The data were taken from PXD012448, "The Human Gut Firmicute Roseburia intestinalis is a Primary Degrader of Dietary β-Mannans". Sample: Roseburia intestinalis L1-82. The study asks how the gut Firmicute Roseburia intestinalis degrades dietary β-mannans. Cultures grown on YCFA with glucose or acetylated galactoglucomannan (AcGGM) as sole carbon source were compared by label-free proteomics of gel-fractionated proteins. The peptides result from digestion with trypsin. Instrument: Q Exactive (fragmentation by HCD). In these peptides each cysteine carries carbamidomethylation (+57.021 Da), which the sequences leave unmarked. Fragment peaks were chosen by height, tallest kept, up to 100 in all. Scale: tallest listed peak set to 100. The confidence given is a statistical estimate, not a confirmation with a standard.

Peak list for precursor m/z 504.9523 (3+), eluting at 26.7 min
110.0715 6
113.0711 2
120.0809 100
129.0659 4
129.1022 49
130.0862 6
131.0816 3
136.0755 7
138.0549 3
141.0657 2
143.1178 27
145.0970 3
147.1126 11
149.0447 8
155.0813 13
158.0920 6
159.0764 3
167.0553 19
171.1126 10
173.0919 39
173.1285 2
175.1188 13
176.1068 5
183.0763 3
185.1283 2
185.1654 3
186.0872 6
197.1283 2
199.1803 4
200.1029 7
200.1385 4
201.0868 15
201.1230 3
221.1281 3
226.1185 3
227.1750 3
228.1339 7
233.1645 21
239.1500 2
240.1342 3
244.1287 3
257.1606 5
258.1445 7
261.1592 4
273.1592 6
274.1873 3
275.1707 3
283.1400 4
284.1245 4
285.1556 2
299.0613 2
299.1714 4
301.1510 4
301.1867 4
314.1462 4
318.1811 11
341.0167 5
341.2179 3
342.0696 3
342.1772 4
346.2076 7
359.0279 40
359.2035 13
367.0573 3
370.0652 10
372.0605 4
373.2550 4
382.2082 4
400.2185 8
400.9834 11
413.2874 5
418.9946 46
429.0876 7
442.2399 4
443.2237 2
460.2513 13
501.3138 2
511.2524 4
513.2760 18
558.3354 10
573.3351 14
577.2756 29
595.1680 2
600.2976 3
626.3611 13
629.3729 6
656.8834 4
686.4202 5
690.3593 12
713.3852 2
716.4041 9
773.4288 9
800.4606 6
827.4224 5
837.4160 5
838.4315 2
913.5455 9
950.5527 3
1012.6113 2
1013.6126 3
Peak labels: y1 (147.1126); y2 (275.1707); y3 (346.2076); y4 (460.2513); y5 (573.3351); y6 (686.4202); y7 (800.4606); y8 (913.5455); y9 (1012.6113); y12++ (656.8834); b2 (201.0868); b6 (600.2976); b7 (713.3852); b8 (827.4224); y1-H2O (129.1022); y1-NH3 (130.0862); y2-H2O (257.1606); y2-NH3 (258.1445); y4-H2O (442.2399); y4-NH3 (443.2237); b2-H2O (183.0763); a2 (173.0919); y9 13C (1013.6126)
Matches: {"AEGDKVLNILNAQK": "confident"}
Molecular formula: C65H113N19O22
Share of listed intensity explained: 25%
Backbone bonds with an ion: 10 of 13
Taxon: Roseburia intestinalis
Looks chimeric with: GLFIAM[Oxidation]PSR, 2+, precursor 504.27. Ions: b2 (171.1126); y1 (175.1188); b3 (318.1811); y3 (359.2035); y5 (577.2756); y6 (690.3593)